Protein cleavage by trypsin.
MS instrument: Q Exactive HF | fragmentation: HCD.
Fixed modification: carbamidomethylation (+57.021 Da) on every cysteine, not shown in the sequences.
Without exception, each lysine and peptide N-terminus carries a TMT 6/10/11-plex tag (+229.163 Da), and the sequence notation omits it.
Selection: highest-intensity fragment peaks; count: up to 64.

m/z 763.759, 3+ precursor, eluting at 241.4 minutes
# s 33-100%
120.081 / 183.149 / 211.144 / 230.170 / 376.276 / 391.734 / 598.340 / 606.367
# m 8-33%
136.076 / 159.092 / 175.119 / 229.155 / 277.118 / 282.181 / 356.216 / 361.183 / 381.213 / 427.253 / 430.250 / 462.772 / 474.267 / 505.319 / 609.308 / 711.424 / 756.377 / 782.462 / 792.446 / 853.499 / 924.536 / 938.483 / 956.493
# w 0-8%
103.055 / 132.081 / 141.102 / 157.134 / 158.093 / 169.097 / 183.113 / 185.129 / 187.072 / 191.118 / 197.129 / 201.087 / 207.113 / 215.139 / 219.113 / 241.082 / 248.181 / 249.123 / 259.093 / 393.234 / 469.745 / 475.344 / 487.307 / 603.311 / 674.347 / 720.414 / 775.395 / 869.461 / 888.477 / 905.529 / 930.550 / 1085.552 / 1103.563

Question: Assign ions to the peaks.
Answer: 376.28 = y1 +K, 505.32 = y2 +E, 606.37 = y3 +T, 792.45 = y4 +W, 905.53 = y5 +L, 393.23 = b1 +Y, 609.31 = b3 +SE, 756.38 = b4 +F, 869.46 = b5 +I, 956.49 = b6 +S, 1103.56 = b7 +F, 487.31 = y2-H2O, 938.48 = b6-H2O, 1085.55 = b7-H2O, 282.18 = int(PIA), 120.08 = Imm-F, 136.08 = Imm-Y, 159.09 = Imm-W, 230.17 = whole tag

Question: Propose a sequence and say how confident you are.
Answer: YSEFISFPIALWTEK
How sure: 99%
Close rivals: none close
Probably co-isolated: AEPALAAAFEEALTAELGER (3+), giving 175.12 = y1, 361.18 = y3, 430.25 = b2, 474.27 = y4, 598.34 = b4, 603.31 = y5, 674.35 = y6, 711.42 = b5, 775.40 = y7, 782.46 = b6, 853.50 = b7, 888.48 = y8, 924.54 = b8